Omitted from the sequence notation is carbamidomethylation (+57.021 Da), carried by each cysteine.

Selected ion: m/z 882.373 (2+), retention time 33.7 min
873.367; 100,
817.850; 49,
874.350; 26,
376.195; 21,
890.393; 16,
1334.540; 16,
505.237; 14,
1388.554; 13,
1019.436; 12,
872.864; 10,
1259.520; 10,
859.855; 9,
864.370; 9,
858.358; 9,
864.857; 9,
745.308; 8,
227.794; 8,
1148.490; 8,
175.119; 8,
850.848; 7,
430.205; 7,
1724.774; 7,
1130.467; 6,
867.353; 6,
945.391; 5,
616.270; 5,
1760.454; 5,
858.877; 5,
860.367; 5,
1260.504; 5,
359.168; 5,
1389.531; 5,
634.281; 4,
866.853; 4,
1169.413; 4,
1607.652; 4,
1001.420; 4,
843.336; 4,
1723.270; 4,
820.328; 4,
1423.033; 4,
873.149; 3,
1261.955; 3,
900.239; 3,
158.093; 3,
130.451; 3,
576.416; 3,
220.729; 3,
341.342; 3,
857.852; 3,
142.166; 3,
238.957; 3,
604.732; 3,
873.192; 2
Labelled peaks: 175.119 [y1 +R]; 376.195 [y4 +GGS]; 505.237 [y5 +E]; 634.281 [y6 +E]; 890.393 [y9 +AGQ]; 1019.436 [y10 +E]; 1148.490 [y11 +E]; 1334.540 [y13 +GE]; 817.850 [y16++ +GSR]; 430.205 [b4]; 616.270 [b6 +GE]; 745.308 [b7 +E]; 874.350 [b8 +E]; 945.391 [b9 +A]; 1130.467 [b11 +GQ]; 1259.520 [b12 +E]; 1388.554 [b13 +E]; 158.093 [y1-NH3]; 359.168 [y4-NH3]; 1001.420 [y10-H2O]; 1260.504 [y12-NH3]; 873.367 [precursor-H2O++]
First choice: EGSRGEEEAGQEEGGSR 0.99
Modified residues: none
Molecular formula: C66H106N24O33
Share of listed intensity explained: 69%
Cleavages seen: 10 of 16
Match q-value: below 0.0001
Source protein: E3 ubiquitin-protein ligase HUWE1 (Huwe1, Q7TMY8)
Protein positions: 1296-1312
Species: Mus musculus
Precursor neutral mass: 1762.731 Da
Order taken from the database: G2-R4, G5-E6, G10-Q11, G14-S16

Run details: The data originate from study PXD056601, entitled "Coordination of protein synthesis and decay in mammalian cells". The material is from Mus musculus. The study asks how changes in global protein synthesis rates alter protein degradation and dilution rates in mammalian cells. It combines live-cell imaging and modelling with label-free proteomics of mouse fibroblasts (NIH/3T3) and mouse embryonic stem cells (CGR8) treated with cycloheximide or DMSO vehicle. Digested with trypsin. Acquisition details: instrument Orbitrap Exploris 480, fragmentation HCD.